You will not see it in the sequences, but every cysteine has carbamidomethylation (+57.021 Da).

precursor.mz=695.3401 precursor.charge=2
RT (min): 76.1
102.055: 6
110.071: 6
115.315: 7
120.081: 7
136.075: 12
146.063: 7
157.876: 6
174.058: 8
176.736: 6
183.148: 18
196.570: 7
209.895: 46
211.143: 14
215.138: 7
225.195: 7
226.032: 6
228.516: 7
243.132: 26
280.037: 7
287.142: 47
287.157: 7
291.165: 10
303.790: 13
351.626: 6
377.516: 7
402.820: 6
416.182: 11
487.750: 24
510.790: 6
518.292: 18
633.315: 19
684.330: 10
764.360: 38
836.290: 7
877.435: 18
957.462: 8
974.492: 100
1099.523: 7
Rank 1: [Acetyl]-MLEPLMDNLGSK (prob. 99%)
Mods: acetylation on the N-terminus | Precursor error: -1.7 ppm | Bonds covered: 8 of 11 | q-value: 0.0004 | Protein: Probable bifunctional dTTP/UTP pyrophosphatase/methyltransferase protein (LOC116297593, A0A6P8HZ99) | Location: 1-12 | Neutral mass: 1388.666 Da
Peak annotations: 102.055 E immonium, 146.063 a1, 174.058 b1, 183.148 int. PL-CO, 211.143 int. PL, 215.138 int. LE-CO, 243.132 int. LE, 287.142 b2, 291.165 y3, 416.182 b3, 487.750 y9++, 518.292 y5, 633.315 y6, 764.360 y7, 877.435 y8, 957.462 y9-NH3, 974.492 y9, 1099.523 b9

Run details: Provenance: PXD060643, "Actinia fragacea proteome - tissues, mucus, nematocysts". Sample organism: Actinia fragacea. Sample details: extract: SDT buffer protein extract, trypsin digest. Protease used: trypsin. Setup: Q Exactive HF, HCD.